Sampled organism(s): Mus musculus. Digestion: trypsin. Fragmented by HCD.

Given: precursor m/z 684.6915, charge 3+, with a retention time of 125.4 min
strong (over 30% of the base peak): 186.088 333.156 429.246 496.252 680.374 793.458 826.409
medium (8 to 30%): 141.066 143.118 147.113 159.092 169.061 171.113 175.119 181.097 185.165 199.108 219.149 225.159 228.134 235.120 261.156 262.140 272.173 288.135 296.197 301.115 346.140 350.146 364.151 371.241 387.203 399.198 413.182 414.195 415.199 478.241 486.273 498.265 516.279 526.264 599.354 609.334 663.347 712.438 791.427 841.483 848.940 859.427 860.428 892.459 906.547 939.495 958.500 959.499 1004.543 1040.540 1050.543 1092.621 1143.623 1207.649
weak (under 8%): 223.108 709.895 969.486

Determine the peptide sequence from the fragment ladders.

At charge 3+, a precursor m/z of 684.6915 gives a neutral mass of 2051.053 Da.

The y-ion series, read from the C-terminus, with a start of 19.018 (water plus a proton):
y1 147.113: +128.095 = K
y2 262.140: +115.027 = D
y3 399.198: +137.058 = H
y4 496.252: +97.054 = P
y5 609.334: +113.082 = L/I
y6 680.374: +71.040 = A
y7 793.458: +113.084 = L/I
y8 906.547: +113.089 = L/I
y9 1092.621: +186.074 = W
y10 1207.649: +115.028 = D
What remains between the final y ion and the whole peptide (MH+)? 844.41 = a stretch of undetermined residues

For the b series, read from the N-terminus and start from a proton (1.007):
b2 186.088: +185.081 = tentatively A + N, or G + Q, order unknown
b3 333.156: +147.068 = F

The complement of y 1207.649 lies 512.26 from b 333.156: a stretch of undetermined residues

Together the steps give <gap 185.081>F<gap 512.26>DWLLALPHDK, with each open stretch written as its mass. Any L could be I.

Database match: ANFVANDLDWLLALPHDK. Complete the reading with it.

The gap of 185.081 is AN, calculated 185.080.
The gap of 512.26 is VANDL, calculated 512.259.
The whole peptide comes to 2051.048 Da, against 2051.053 measured.

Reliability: 99%
Explained peaks: 496.252 y4; 186.088 b2; 793.458 y7; 680.374 y6; 333.156 b3; 159.092 Imm-W; 169.061 b2-NH3; 301.115 AND internal; 399.198 y3; 609.334 y5; 906.547 y8; 663.347 y6-NH3; 350.146 PHD internal; 1207.649 y10; 478.241 y4-H2O; 262.140 y2; 147.113 y1; 1092.621 y9; 415.199 b4-NH3; 414.195 ANDL internal